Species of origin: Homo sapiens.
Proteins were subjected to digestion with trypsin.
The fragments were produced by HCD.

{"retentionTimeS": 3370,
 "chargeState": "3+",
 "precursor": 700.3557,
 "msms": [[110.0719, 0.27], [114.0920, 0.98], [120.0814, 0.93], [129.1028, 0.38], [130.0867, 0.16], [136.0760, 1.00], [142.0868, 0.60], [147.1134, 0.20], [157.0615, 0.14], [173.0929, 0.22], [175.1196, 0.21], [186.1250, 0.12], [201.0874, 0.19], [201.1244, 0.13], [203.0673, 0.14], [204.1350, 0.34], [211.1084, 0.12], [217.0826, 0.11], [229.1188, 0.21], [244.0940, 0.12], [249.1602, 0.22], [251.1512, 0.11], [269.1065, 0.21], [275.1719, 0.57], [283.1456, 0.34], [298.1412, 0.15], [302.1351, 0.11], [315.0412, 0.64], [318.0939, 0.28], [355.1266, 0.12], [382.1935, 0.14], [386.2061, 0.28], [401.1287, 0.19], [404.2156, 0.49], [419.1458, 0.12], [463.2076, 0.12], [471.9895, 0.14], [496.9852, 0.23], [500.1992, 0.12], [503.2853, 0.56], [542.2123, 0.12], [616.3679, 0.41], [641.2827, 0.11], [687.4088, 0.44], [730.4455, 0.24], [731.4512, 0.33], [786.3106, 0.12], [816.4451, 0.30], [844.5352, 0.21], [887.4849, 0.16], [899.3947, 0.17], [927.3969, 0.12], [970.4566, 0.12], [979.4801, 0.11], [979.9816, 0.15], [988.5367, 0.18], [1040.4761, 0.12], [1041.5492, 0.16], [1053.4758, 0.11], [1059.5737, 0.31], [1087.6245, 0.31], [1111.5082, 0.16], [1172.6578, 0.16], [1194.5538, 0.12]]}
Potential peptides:
1. (ac)-VSDDTVMHLATAEALVEAGK (confidence 90%)
Modified residues: acetylation on the N-terminus; Monoisotopic mass: 2098.0252 Da; Precursor mass error: +9.5 ppm; Cleavages seen: 14 of 19; Protein match: ADP-ribosylhydrolase ARH1 (ADPRH, P54922); Location: 53-72; Observed mass: 2098.045 Da; Order taken from the database: D3-H8
Marked peaks: imm(H) at 110.0719; a1 at 114.0920; y1-H2O at 129.1028; y1-NH3 at 130.0867; b1 at 142.0868; y1 at 147.1134; internal AT at 173.0929; y2-H2O at 186.1250; internal AE at 201.0874; a2 at 201.1244; internal SD at 203.0673; y2 at 204.1350; b2-H2O at 211.1084; internal DT at 217.0826; b2 at 229.1188; internal HL at 251.1512; internal MH at 269.1065; y3 at 275.1719; internal TAE at 302.1351; internal SDD at 318.0939; internal MHL at 382.1935; y4-H2O at 386.2061; y4 at 404.2156; internal SDDT at 419.1458; y5 at 503.2853; b5-H2O at 542.2123; y6 at 616.3679; b6-H2O at 641.2827; y7 at 687.4088; y8 at 816.4451; y9 at 887.4849; a8 at 899.3947; b8 at 927.3969; y19++ at 979.4801; y19++ iso1 at 979.9816; y10 at 988.5367; b9 at 1040.4761; y11-H2O at 1041.5492; y11 at 1059.5737; b10 at 1111.5082; y12 at 1172.6578; b11-H2O at 1194.5538